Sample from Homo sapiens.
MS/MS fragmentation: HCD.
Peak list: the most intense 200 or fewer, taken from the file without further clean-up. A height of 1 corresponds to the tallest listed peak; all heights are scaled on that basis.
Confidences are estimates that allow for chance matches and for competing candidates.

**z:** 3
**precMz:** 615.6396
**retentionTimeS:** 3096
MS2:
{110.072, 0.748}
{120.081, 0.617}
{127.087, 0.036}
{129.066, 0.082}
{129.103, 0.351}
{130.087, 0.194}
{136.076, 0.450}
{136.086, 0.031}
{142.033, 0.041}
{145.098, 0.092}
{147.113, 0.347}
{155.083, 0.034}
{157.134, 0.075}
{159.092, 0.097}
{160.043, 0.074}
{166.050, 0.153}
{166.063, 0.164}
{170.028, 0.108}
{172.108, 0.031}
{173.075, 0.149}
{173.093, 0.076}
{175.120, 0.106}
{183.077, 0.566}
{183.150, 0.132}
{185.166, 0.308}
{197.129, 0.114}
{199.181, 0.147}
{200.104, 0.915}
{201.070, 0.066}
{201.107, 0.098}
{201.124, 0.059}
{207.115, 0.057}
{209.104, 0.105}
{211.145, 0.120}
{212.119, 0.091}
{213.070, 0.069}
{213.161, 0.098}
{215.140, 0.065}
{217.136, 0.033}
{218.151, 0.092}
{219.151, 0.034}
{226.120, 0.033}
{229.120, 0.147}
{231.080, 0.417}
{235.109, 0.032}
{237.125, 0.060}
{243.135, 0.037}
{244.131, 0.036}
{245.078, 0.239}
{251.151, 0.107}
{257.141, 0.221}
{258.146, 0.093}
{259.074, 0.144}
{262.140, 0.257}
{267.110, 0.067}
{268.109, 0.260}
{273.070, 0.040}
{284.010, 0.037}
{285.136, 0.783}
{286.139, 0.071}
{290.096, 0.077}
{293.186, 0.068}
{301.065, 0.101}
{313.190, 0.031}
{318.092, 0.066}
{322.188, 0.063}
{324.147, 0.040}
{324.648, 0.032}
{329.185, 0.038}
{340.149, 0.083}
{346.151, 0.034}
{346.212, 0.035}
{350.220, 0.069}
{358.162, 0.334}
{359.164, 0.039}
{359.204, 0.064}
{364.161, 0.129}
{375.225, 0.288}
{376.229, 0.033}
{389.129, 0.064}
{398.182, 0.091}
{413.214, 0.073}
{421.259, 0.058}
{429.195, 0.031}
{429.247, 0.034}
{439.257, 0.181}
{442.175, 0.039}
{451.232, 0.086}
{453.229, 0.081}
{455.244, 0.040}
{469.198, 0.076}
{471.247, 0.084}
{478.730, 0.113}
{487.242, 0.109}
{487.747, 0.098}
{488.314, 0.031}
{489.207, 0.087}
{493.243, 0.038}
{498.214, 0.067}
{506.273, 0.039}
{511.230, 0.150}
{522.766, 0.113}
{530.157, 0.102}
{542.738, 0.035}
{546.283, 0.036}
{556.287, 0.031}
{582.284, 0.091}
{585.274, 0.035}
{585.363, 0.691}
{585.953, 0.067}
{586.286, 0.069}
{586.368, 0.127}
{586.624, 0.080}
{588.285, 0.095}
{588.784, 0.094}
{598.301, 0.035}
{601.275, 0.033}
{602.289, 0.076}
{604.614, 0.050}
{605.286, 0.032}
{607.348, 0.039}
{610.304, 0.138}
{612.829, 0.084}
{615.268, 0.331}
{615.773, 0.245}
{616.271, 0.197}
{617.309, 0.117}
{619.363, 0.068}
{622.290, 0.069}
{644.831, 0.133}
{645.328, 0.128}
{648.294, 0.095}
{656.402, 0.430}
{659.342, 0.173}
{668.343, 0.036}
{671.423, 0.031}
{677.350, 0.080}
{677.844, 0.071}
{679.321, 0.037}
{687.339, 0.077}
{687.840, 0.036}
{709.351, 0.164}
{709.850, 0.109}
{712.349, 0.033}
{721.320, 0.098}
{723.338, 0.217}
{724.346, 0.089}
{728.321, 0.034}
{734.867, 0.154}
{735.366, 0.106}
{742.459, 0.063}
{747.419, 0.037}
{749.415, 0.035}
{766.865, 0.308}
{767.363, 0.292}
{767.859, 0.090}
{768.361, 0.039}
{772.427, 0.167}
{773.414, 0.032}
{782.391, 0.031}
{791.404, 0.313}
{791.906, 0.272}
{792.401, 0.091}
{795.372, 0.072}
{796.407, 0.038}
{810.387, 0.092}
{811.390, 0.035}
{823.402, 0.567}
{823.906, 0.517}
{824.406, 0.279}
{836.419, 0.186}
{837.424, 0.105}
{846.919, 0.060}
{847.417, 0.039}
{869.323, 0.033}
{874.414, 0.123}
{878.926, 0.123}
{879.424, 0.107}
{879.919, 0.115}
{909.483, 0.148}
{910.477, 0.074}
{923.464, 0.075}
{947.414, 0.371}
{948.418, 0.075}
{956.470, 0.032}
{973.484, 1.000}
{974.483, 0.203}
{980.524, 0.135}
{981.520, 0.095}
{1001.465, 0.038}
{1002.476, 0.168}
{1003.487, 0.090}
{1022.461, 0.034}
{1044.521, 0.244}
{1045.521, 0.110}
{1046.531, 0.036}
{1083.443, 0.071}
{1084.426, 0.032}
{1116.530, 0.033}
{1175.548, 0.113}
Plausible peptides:
1) AQLDELMAHLTEM(ox)QAK - very strong
Mods: oxidation on M13
Formula: C77H129N21O27S2
Calculated monoisotopic mass: 1843.8808 Da
Error: +8.7 ppm
Share of listed intensity explained: 46%
Bond coverage: 14 of 15
From protein: Leupaxin (LPXN, O60711)
Residues: 91-106
Protein's organism: Homo sapiens
Observed mass: 1843.897 Da
Stretches of unproven order: A1-Q2
Fragment ions: 973.484 y8, 200.104 b2, 110.072 imm(H), 823.402 y14^2, 183.077 b2-17, 823.906 y14^2 isotope, 129.103 y1-18, 147.113 y1, 358.162 int LDE, 791.404 y14-64^2, 766.865 y13^2, 767.363 y13^2 isotope, 824.406 y14^2 2nd isotope, 791.906 y14-64^2 isotope, 1044.521 y9, 723.338 y6, 974.483 y8 isotope, 130.087 y1-17, 836.419 y7, 659.342 y6-64, 772.427 y7-64, 709.351 y12^2, 734.867 y13-64^2, 909.483 y8-64, 980.524 y9-64, 644.831 y11^2, 645.328 y11^2 isotope, 878.926 y15-17^2, 879.919 y15-17^2 2nd isotope, 1175.548 y10, 478.730 y8-17^2, 522.766 y9^2, 1045.521 y9 isotope, 487.242 y8^2, 709.850 y12^2 isotope, 879.424 y15-17^2 isotope, 735.366 y13-64^2 isotope, 837.424 y7 isotope, 487.747 y8^2 isotope, 201.107 b2 isotope, 981.520 y9-64 isotope, 588.285 y10^2, 588.784 y10^2 isotope, 218.151 y2, 792.401 y14-64^2 2nd isotope, 767.859 y13^2 2nd isotope, 724.346 y6 isotope, 489.207 int DELM, 471.247 int LDEL, 612.829 y11-64^2, 453.229 int LMAH, 677.350 y12-64^2, 622.290 y5, 322.188 int AHL, 201.124 y2-17, 455.244 y8-64^2, 768.361 y13^2 3rd isotope, 359.164 int LDE isotope, 493.243 y4, 329.185 y3-17, 1046.531 y9 2nd isotope, 346.212 y3, 429.247 y4-64, 956.470 y8-17, 313.190 b3, 556.287 y10-64^2, 172.108 a2